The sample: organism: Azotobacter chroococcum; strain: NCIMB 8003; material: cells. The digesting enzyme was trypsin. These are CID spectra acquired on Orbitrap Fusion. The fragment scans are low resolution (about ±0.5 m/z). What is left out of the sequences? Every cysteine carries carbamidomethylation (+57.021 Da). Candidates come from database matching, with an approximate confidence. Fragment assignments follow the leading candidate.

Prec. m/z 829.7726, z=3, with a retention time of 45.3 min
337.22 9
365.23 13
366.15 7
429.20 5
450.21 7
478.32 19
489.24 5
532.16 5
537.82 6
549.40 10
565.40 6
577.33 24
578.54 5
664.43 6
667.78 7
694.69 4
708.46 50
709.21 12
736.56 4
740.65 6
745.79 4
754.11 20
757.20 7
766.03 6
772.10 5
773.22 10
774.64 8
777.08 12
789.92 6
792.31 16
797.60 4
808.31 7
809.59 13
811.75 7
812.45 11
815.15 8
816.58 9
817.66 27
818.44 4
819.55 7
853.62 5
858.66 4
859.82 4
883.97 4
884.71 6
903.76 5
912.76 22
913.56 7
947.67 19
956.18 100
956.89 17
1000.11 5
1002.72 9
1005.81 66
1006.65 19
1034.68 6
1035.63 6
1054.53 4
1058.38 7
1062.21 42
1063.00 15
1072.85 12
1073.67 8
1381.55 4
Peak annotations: 956.18 is y18^2, 1005.81 is y19^2, 1062.21 is y20^2, 577.33 is b6, 912.76 is y17^2, 754.11 is y21^3, 478.32 is b5, 792.31 is y23^3, 365.23 is b4, 773.22 is y22^3, 549.40 is a6, 337.22 is a4, 565.40 is b12^2, 664.43 is b7, 1000.11 is b20^2, 489.24 is y4, 883.97 is y16^2, 1054.53 is b11-H2O, 858.66 is b9
Best candidate: LGGHLVSGHVDGVGEVISREENAR
Conf.: 50%
Runners-up: LGGHLVSGHVDGVGEVLSREENAR [50%]
Measured neutral mass: 2486.296 Da